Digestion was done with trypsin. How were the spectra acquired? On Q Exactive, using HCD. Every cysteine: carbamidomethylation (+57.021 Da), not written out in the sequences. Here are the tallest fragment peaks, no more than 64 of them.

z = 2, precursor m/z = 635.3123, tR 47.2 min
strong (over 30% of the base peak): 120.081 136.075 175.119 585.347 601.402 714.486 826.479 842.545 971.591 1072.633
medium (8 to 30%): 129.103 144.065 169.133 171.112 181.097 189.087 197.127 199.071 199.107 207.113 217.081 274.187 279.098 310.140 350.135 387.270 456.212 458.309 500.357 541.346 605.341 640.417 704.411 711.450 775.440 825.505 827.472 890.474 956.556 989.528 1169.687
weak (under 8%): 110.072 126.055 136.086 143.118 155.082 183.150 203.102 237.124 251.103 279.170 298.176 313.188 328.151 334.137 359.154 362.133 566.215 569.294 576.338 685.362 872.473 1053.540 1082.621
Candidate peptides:
  DTYDAVM(+15.99)ALVR (prob. 99%)
Molecular formula: C54H88N14O19S
Theoretical neutral mass: 1268.6071 Da
Labelled peaks: 136.08 (Imm-Y), 175.12 (y_1), 826.48 (y_8-CH4SO), 711.45 (y_7-CH4SO), 189.09 (a_2), 890.47 (y_8), 605.34 (y_5), 640.42 (y_6-CH4SO), 775.44 (y_7), 541.35 (y_5-CH4SO), 387.27 (y_3), 217.08 (b_2), 704.41 (y_6), 274.19 (y_2), 458.31 (y_4), 199.07 (b_2-H2O), 350.14 (internal-YDA), 362.13 (b_3-H2O), 1053.54 (y_9), 566.22 (b_5), 872.47 (y_8-H2O)